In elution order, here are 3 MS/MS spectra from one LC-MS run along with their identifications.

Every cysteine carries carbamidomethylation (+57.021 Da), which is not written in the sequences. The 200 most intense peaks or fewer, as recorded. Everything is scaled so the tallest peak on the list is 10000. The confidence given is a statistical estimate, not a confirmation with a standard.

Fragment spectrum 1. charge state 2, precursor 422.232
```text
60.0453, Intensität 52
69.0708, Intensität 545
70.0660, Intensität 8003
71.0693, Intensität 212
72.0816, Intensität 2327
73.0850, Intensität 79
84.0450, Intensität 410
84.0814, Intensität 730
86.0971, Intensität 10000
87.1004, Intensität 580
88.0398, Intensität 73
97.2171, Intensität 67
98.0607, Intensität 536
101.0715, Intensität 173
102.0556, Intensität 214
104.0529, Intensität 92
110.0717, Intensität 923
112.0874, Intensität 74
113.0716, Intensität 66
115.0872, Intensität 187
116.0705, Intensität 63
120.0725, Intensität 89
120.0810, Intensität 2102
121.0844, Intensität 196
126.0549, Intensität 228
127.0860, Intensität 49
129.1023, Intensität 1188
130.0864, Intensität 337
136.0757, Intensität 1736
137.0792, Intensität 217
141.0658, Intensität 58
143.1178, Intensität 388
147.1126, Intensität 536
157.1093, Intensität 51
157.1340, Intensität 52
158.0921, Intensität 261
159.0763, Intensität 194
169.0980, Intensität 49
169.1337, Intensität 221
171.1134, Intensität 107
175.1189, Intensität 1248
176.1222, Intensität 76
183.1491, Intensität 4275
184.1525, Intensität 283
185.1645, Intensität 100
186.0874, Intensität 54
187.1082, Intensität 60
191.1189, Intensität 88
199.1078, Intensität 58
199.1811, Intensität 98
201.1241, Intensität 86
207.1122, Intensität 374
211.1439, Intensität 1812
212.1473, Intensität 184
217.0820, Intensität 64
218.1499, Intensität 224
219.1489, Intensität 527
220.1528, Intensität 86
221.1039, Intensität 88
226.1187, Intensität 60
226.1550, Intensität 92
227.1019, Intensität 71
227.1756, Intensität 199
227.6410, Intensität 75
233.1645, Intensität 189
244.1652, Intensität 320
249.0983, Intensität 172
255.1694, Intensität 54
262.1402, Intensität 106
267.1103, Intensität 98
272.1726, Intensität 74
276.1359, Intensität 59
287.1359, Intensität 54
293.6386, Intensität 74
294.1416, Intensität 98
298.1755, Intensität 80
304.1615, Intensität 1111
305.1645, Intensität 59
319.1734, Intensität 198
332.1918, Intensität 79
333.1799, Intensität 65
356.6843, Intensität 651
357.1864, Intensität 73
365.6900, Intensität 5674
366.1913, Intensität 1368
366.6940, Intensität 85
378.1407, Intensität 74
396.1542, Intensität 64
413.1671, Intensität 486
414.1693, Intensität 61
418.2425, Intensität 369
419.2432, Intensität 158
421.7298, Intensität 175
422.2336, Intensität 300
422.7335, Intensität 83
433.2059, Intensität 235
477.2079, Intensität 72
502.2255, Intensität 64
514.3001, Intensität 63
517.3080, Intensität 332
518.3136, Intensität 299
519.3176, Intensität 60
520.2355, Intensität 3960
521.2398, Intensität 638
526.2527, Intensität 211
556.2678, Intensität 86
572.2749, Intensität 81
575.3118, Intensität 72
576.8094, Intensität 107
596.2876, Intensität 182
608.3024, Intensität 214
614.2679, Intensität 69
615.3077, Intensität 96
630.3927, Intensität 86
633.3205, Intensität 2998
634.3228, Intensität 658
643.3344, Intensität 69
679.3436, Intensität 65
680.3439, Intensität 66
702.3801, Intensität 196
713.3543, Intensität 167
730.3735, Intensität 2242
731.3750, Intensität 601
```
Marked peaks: 175.1189 y1 +R; 304.1615 y2 +E; 433.2059 y3 +E; 520.2355 y4 +S; 633.3205 y5 +L; 730.3735 y6 +P; 365.6900 y6^2; 211.1439 b2 +IP; 157.1093 y1-18; 158.0921 y1-17; 287.1359 y2-17; 502.2255 y4-18; 615.3077 y5-18; 356.6843 y6-18^2; 183.1491 a2; 422.2336 p^2; 201.1241 int LS; 217.0820 int SE; 298.1755 int PLS; 60.0453 imm S; 70.0660 imm P; 84.0450 imm E-18; 86.0971 imm L/I; 102.0556 imm E; 112.0874 imm R-17; 71.0693 imm P iso1; 87.1004 imm L/I iso1; 176.1222 y1 iso1; 184.1525 a2 iso1; 212.1473 b2 iso1; 305.1645 y2 iso1; 357.1864 y6-18^2 iso1; 366.1913 y6^2 iso1; 366.6940 y6^2 iso2; 422.7335 p^2 iso1; 521.2398 y4 iso1; 634.3228 y5 iso1; 731.3750 y6 iso1
Proposed peptide: IPLSEER
Estimated confidence: 99%
Other candidates: nothing close
Theoretical neutral mass: 842.4498 Da; Explained intensity: 70%

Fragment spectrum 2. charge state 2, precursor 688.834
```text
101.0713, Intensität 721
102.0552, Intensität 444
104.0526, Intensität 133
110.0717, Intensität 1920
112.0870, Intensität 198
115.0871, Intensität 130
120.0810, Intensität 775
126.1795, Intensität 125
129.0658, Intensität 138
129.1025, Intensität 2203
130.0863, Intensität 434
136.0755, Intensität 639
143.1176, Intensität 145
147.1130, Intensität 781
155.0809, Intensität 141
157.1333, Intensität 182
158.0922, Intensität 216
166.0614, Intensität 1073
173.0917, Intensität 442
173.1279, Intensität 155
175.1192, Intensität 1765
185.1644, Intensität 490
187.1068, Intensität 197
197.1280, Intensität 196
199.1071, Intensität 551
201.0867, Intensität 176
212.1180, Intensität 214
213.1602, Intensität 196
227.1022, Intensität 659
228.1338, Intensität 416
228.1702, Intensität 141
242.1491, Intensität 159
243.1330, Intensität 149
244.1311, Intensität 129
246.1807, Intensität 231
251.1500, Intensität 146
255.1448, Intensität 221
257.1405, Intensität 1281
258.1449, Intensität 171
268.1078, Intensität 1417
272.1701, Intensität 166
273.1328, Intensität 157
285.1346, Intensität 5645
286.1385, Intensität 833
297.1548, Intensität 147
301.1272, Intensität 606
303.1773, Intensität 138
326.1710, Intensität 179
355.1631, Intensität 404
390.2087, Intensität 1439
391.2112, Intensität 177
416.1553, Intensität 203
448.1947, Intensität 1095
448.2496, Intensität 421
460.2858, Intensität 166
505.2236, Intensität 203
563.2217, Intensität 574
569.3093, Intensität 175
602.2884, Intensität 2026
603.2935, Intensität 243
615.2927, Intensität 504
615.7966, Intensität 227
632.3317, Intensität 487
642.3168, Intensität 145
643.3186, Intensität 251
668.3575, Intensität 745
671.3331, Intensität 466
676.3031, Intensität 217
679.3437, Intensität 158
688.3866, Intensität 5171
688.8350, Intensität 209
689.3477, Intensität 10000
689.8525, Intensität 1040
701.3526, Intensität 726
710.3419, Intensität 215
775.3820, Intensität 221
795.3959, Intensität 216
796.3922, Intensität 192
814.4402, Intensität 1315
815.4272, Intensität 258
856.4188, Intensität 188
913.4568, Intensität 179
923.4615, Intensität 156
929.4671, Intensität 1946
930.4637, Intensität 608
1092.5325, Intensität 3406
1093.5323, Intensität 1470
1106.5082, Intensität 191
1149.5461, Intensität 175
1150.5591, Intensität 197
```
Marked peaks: 175.1192 y1 +R; 303.1773 y3 +AG; 390.2087 y4 +S; 602.2884 y6 +PD; 701.3526 y7 +V; 814.4402 y8 +I; 929.4671 y9 +D; 1092.5325 y10 +Y; 615.2927 y11^2 +H; 285.1346 b2 +FH; 448.1947 b3 +Y; 563.2217 b4 +D; 676.3031 b5 +I; 775.3820 b6 +V; 158.0922 y1-17; 257.1405 a2; 688.8350 p^2; 101.0713 int AG-28; 129.0658 int AG; 185.1644 int IV-28; 197.1280 int VP; 213.1602 int IV; 273.1328 int HY-28; 301.1272 int HY; 416.1553 int HYD; 110.0717 imm H; 112.0870 imm R-17; 120.0810 imm F; 136.0755 imm Y; 258.1449 a2 iso1; 286.1385 b2 iso1; 391.2112 y4 iso1; 603.2935 y6 iso1; 615.7966 y11^2 iso1; 930.4637 y9 iso1; 1093.5323 y10 iso1
Proposed peptide: FHYDIVPDSAGR
Estimated confidence: 99%
Other candidates: nothing close
Theoretical neutral mass: 1375.6521 Da; Explained intensity: 49%

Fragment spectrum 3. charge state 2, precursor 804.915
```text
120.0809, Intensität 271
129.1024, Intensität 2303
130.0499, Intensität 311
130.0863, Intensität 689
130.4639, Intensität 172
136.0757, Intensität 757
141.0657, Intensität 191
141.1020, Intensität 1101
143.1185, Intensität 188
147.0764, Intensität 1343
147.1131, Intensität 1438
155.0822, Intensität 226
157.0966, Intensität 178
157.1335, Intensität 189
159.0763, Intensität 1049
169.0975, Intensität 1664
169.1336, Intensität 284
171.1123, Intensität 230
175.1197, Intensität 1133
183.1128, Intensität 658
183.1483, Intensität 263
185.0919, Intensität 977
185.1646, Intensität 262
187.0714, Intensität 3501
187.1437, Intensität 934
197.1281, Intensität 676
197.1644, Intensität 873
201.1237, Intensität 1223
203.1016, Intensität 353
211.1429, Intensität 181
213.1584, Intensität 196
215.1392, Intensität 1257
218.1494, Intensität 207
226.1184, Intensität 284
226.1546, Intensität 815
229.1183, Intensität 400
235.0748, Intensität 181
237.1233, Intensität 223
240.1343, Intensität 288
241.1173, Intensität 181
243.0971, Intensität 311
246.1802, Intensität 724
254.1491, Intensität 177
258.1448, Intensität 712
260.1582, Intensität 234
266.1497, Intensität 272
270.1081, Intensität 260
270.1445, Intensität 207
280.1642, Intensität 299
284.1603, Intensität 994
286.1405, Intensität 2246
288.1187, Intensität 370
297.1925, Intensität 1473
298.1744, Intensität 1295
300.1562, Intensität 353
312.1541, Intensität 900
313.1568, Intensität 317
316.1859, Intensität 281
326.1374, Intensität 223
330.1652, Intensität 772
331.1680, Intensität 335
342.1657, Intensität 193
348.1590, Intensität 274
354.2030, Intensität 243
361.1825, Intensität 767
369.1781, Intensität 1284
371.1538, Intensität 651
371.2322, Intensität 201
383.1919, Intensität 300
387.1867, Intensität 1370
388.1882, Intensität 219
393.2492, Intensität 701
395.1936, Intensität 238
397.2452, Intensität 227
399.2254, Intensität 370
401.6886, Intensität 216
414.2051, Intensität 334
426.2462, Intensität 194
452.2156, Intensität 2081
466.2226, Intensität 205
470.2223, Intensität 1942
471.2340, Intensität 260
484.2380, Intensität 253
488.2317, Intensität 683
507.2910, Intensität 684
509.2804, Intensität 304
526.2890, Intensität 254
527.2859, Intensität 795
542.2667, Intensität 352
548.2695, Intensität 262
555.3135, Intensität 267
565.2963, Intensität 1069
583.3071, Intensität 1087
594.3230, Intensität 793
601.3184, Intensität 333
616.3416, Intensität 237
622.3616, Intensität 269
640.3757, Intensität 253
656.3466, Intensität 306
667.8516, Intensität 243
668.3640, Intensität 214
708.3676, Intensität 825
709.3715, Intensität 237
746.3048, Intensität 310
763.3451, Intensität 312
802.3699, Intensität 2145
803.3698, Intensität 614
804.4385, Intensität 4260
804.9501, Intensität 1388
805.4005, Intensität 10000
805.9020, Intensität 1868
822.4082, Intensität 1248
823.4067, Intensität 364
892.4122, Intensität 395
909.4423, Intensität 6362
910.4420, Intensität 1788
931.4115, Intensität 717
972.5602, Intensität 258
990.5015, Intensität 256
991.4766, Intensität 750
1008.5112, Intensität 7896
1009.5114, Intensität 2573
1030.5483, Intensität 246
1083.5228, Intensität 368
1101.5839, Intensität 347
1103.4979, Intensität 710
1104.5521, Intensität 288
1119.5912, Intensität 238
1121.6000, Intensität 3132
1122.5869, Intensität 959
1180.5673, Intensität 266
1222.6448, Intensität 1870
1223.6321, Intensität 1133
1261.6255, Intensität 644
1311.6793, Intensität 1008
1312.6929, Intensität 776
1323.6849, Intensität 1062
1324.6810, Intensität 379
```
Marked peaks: 147.1131 y1 +K; 246.1802 y2 +V; 393.2492 y3 +F; 507.2910 y4 +N; 594.3230 y5 +S; 708.3676 y6 +N; 822.4082 y7 +N; 909.4423 y8 +S; 1008.5112 y9 +V; 1121.6000 y10 +I; 1222.6448 y11 +T; 1323.6849 y12 +T; 187.0714 b2 +GE; 286.1405 b3 +V; 387.1867 b4 +T; 488.2317 b5 +T; 601.3184 b6 +I; 129.1024 y1-18; 130.0863 y1-17; 892.4122 y8-17; 990.5015 y9-18; 991.4766 y9-17; 369.1781 b4-18; 470.2223 b5-18; 583.3071 b6-18; 159.0763 a2; 258.1448 a3; 183.1128 int VT-18; 185.0919 int TT-18; 185.1646 int IV-28; 187.1437 int TI-28; 197.1281 int TI-18; 201.1237 int VT; 203.1016 int TT; 213.1584 int IV; 215.1392 int TI; 229.1183 int EV; 298.1744 int TTI-18; 312.1541 int EVT-18; 316.1859 int TTI; 330.1652 int EVT; 120.0809 imm F; 313.1568 int EVT-18 iso1; 331.1680 int EVT iso1; 388.1882 b4 iso1; 709.3715 y6 iso1; 823.4067 y7 iso1; 910.4420 y8 iso1; 1009.5114 y9 iso1; 1324.6810 y12 iso1
Proposed peptide: GEVTTIVSNNSNFVK
Estimated confidence: 99%
Other candidates: nothing close
Theoretical neutral mass: 1607.8155 Da; Explained intensity: 52%
Likely interfering peptide: LKKPSLPLPATYTAEPTQDGER [z=3] - 175.1197 y1; 361.1825 y3; 802.3699 y7; 931.4115 y8; 1103.4979 y10

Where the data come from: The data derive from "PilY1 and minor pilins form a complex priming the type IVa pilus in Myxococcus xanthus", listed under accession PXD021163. Sampled organism(s): Myxococcus xanthus DK 1622. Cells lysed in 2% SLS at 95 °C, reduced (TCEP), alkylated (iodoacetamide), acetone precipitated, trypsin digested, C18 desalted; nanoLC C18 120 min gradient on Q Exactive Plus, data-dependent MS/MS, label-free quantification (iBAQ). The sample: strain: DK1622 derivative. Peptides were generated by digestion with trypsin.